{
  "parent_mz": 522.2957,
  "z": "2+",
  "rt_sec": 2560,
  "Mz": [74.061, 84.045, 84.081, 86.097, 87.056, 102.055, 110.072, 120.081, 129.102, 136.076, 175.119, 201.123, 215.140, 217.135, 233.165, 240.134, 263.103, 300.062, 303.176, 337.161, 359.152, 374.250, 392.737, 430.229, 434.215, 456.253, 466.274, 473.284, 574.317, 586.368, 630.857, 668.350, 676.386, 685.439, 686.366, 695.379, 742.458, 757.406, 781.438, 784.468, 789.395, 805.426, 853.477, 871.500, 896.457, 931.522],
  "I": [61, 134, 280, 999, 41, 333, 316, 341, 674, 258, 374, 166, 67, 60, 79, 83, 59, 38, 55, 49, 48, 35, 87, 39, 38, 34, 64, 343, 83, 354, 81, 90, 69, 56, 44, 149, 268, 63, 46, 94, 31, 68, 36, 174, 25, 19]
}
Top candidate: ATEGVLGLQR
Conf.: 99%
Modified residues: none; Matched intensity: 46%; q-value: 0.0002; From protein: Protein phosphatase 1 regulatory subunit 12C (Ppp1r12c, Q3UMT1); Precursor neutral mass: 1042.577 Da; Order not fixed by the main ion series: A1-T2, G7-L8
Ion assignments: Imm-T at 74.06, Imm-E-H2O at 84.05, Imm-L/I at 86.10, Imm-E at 102.06, y1 at 175.12, y2 at 303.18, y4-NH3 at 456.25, y4 at 473.28, y5 at 586.37, y6 at 685.44, y7 at 742.46, y8 at 871.50

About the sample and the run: Material from Mus musculus was analysed. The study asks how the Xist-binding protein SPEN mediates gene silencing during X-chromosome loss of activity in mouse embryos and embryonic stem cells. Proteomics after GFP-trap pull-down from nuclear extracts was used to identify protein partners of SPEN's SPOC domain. Conditions of this sample: material: nuclear extract; extract: GFP-trap immunoprecipitate. Proteins were proteolysed with trypsin. Spectra from Q Exactive HF-X, fragmentation method HCD.